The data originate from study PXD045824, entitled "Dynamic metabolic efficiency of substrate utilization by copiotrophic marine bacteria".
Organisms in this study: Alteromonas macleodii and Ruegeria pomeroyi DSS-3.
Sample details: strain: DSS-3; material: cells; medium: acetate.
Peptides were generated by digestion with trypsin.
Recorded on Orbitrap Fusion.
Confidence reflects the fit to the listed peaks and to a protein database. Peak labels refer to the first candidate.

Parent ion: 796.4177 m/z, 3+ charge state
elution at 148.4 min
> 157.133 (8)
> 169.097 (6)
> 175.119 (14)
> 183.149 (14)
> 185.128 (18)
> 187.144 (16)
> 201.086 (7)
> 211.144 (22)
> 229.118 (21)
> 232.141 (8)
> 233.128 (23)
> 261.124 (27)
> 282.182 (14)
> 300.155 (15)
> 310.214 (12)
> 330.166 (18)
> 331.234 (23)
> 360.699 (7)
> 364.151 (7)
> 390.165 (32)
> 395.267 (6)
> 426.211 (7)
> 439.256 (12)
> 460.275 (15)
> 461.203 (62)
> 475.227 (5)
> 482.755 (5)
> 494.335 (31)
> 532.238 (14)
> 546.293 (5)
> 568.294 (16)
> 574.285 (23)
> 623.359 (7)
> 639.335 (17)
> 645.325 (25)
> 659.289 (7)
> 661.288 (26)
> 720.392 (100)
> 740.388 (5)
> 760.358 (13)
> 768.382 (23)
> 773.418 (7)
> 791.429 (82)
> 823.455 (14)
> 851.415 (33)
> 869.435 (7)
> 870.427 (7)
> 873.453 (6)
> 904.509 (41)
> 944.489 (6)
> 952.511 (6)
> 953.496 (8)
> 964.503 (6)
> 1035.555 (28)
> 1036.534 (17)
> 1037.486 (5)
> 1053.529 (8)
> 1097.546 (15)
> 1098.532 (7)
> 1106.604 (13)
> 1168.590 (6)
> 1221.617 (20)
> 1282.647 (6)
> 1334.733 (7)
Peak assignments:
* 157.133 = a(2)
* 169.097 = int(AP)
* 183.149 = int(PL-CO)
* 185.128 = b(2)
* 201.086 = int(EA)
* 211.144 = int(PL)
* 229.118 = int(VE)
* 233.128 = int(PY-CO)
* 261.124 = int(PY)
* 282.182 = b(3)
* 300.155 = int(IDA)
* 310.214 = int(PLV)
* 330.166 = int(TID)
* 331.234 = y(3)
* 360.699 = y(6)++
* 364.151 = int(YEA)
* 390.165 = int(PYE)
* 395.267 = b(4)
* 439.256 = int(PLVE)
* 460.275 = y(4)
* 461.203 = int(APYE)
* 494.335 = b(5)
* 568.294 = int(PLVEE)
* 574.285 = int(PYEAI)
* 639.335 = int(PLVEEA)
* 720.392 = y(6)
* 773.418 = y(7)-H2O
* 791.429 = y(7)
* 823.455 = b(8)
* 904.509 = y(8)
* 1035.555 = y(9)
* 1221.617 = y(11)
First choice: LAPLVEEAETIDAMLAPYEAIK, 0.99
Modified residues: none | Monoisotopic mass: 2386.2342 Da | Intensity explained: 69% | Bond coverage: 12 of 21 | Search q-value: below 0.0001 | Protein's organism: Ruegeria pomeroyi | Observed mass: 2386.231 Da